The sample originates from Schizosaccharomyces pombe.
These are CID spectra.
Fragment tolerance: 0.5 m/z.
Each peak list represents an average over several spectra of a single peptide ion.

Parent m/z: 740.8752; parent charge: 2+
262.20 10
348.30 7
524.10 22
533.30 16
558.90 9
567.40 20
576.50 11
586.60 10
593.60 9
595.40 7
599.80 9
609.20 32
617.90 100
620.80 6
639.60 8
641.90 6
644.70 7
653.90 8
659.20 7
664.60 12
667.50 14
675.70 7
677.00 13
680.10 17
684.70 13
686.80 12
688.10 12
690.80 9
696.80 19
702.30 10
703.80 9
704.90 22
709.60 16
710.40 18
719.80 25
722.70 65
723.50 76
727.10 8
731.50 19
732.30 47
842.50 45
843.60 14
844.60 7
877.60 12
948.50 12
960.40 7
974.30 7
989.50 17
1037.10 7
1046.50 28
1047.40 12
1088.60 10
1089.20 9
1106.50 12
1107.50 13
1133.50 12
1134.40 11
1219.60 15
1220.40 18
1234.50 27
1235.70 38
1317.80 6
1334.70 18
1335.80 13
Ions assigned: y2 at 262.20 | b3 at 348.30 | y5 at 533.30 | y11^2 at 567.40 | y12^2 at 617.90 | y13^2 at 667.50 | p-H2O^2 at 732.30 | y8 at 842.50 | y8 13C at 843.60 | b9 at 948.50 | y9 at 989.50 | y10 at 1046.50 | y10 13C at 1047.40 | b11-H2O at 1088.60 | b11 at 1106.50 | y11 at 1133.50 | b12 at 1219.60 | y12 at 1234.50 | b13 at 1334.70 | b13 13C at 1335.80
What it could be:
- FVTSGFTHASAIDK, confident
Modified residues: none
Explained intensity: 40%
Species: Schizosaccharomyces pombe